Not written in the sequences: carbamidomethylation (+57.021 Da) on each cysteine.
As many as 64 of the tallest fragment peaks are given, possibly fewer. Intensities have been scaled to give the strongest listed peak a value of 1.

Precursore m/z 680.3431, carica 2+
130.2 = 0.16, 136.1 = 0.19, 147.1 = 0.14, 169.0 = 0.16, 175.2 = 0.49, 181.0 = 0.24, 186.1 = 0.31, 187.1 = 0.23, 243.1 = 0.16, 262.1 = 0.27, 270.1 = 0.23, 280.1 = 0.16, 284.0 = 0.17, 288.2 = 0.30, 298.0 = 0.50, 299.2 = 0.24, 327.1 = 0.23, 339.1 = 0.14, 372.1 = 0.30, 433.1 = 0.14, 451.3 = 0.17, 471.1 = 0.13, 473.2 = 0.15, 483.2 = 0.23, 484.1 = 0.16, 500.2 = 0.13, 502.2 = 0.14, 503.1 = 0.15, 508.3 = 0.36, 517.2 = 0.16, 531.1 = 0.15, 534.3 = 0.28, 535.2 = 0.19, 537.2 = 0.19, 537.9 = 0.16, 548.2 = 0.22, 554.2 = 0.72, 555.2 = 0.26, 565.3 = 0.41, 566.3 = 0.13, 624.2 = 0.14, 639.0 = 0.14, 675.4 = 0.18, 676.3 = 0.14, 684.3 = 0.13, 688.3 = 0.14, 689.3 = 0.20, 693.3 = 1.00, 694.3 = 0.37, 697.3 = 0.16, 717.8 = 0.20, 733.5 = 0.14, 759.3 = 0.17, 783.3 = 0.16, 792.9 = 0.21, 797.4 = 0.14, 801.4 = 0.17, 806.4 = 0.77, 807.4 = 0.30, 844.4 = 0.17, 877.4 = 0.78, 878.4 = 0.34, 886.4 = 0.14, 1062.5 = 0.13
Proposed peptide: (pyro)-QWGQAIQNYLR
How sure: near certain
Molecular formula: C62H90N18O17 | Calculated mass: 1358.6731 Da | Precursor error: -1.1 ppm | Matched intensity: 51% | Cleavages seen: 8 of 10 | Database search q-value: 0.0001 | Protein match: Glycosyl transferase, family 2 (Tery_2707, Q111C8) | Species: Trichodesmium erythraeum | Order taken from the database: Q1-W2, G3-Q4
Fragment annotation:
130.2 = 0.16 [?], 136.1 = 0.19 [imm. Y], 147.1 = 0.14 [?], 169.0 = 0.16 [?], 175.2 = 0.49 [y1], 181.0 = 0.24 [?], 186.1 = 0.31 [?], 187.1 = 0.23 [?], 243.1 = 0.16 [?], 262.1 = 0.27 [?], 270.1 = 0.23 [a2 or y2-H2O], 280.1 = 0.16 [b2-H2O], 284.0 = 0.17 [?], 288.2 = 0.30 [y2], 298.0 = 0.50 [b2], 299.2 = 0.24 [?], 327.1 = 0.23 [a3], 339.1 = 0.14 [?], 372.1 = 0.30 [?], 433.1 = 0.14 [y3-H2O], 451.3 = 0.17 [y3], 471.1 = 0.13 [?], 473.2 = 0.15 [?], 483.2 = 0.23 [b4], 484.1 = 0.16 [?], 500.2 = 0.13 [?], 502.2 = 0.14 [?], 503.1 = 0.15 [?], 508.3 = 0.36 [?], 517.2 = 0.16 [?], 531.1 = 0.15 [?], 534.3 = 0.28 [?], 535.2 = 0.19 [?], 537.2 = 0.19 [b5-NH3], 537.9 = 0.16 [?], 548.2 = 0.22 [?], 554.2 = 0.72 [b5], 555.2 = 0.26 [b5 iso1], 565.3 = 0.41 [y4], 566.3 = 0.13 [y4 iso1], 624.2 = 0.14 [?], 639.0 = 0.14 [?], 675.4 = 0.18 [?], 676.3 = 0.14 [?], 684.3 = 0.13 [?], 688.3 = 0.14 [?], 689.3 = 0.20 [?], 693.3 = 1.00 [y5], 694.3 = 0.37 [y5 iso1], 697.3 = 0.16 [?], 717.8 = 0.20 [?], 733.5 = 0.14 [?], 759.3 = 0.17 [?], 783.3 = 0.16 [?], 792.9 = 0.21 [?], 797.4 = 0.14 [?], 801.4 = 0.17 [?], 806.4 = 0.77 [y6], 807.4 = 0.30 [y6 iso1], 844.4 = 0.17 [?], 877.4 = 0.78 [y7], 878.4 = 0.34 [y7 iso1], 886.4 = 0.14 [?], 1062.5 = 0.13 [y9]

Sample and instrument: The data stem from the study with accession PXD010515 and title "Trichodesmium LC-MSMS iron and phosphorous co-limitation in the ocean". The sample analysed here came from Trichodesmium erythraeum IMS101. Trichodesmium erythraeum IMS101 was grown under replete, iron-limited, phosphorus-limited and Fe/P co-limited conditions. Cell lines had been selected under 380 or 750 ppm CO2 for about 7 years. The study compares label-free proteomes across nutrient and CO2 treatments with three biological replicates each. Sample details: strain: IMS101. The sample was digested using trypsin. The measurements were made on Orbitrap Fusion. Fragment masses are of low resolution, good to about 0.5 m/z.